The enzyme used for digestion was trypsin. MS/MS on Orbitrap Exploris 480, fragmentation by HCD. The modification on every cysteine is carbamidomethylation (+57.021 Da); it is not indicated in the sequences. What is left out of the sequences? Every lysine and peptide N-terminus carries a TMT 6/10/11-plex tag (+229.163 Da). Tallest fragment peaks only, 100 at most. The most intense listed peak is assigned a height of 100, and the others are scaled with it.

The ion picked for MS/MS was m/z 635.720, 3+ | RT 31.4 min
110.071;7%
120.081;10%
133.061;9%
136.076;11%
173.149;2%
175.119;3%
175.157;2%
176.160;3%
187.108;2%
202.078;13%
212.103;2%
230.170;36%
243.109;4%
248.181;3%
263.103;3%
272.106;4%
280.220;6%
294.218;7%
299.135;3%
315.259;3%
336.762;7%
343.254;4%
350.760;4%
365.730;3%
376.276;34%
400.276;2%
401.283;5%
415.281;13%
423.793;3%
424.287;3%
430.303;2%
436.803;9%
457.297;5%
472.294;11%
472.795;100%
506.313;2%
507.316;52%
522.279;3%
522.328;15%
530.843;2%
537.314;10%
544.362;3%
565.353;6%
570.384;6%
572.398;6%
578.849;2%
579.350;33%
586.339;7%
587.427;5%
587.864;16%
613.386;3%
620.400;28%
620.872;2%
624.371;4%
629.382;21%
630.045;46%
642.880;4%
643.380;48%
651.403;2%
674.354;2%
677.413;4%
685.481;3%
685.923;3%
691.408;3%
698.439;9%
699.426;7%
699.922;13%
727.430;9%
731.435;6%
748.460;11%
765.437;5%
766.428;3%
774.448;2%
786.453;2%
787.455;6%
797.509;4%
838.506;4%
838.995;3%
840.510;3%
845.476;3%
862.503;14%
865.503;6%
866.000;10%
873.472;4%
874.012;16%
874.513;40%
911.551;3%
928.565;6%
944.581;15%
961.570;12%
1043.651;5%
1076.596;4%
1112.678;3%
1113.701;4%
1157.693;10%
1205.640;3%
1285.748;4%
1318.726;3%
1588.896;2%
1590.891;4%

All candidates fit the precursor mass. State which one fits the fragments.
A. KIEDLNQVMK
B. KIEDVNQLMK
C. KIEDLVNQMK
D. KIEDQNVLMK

Answer: B

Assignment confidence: 99%
Fragment matches: 230.170 -> cleaved tag, 243.109 -> int. NQ, 294.218 -> b1 2+, 350.760 -> b2 2+, 376.276 -> y1, 415.281 -> b3 2+, 472.795 -> b4 2+, 507.316 -> y2, 522.328 -> b5 2+, 579.350 -> b6 2+, 587.427 -> b1, 620.400 -> y3, 630.045 -> parent-NH3 3+, 643.380 -> b7 2+, 691.408 -> b8-NH3 2+, 699.922 -> b8 2+, 731.435 -> y4-NH3, 748.460 -> y4, 765.437 -> b9 2+, 845.476 -> y5-NH3, 862.503 -> y5, 944.581 -> b4, 961.570 -> y6, 1043.651 -> b5, 1076.596 -> y7, 1157.693 -> b6, 1205.640 -> y8, 1285.748 -> b7, 1318.726 -> y9